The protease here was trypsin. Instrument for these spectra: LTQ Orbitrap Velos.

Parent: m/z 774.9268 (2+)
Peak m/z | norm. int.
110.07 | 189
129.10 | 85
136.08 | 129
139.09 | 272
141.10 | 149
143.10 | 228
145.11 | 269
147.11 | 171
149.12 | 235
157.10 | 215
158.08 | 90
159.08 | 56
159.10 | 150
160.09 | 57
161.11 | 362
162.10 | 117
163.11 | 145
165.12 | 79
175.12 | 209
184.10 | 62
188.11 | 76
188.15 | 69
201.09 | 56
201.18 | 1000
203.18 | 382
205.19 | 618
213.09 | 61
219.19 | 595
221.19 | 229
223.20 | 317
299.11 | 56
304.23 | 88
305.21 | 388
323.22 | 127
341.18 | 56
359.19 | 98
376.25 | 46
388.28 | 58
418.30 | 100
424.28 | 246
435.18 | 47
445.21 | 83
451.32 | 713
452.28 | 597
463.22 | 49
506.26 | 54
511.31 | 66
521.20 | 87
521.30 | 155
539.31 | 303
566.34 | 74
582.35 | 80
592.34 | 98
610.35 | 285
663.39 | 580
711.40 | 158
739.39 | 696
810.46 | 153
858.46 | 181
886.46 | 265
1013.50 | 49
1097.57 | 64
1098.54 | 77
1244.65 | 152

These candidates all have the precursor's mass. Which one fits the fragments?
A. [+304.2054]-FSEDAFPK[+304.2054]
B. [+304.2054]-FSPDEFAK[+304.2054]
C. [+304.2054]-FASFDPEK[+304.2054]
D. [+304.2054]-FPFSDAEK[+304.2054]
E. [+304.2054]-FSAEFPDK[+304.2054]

The answer is E. The number of matched b and y ions is 5 for A, 5 for B, 5 for C, 4 for D and 11 for E.

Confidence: 99%
Fragment annotation:
ion	m/z
tag ion	305.21
a1	424.28
SAEF internal	435.18
AEFP internal	445.21
y1	451.32
b1	452.28
a2	511.31
b2-H2O	521.30
b2	539.31
y2	566.34
a3	582.35
b3-H2O	592.34
b3	610.35
y3	663.39
a4	711.40
b4	739.39
y4	810.46
a5	858.46
b5	886.46
y7	1097.57
b7	1098.54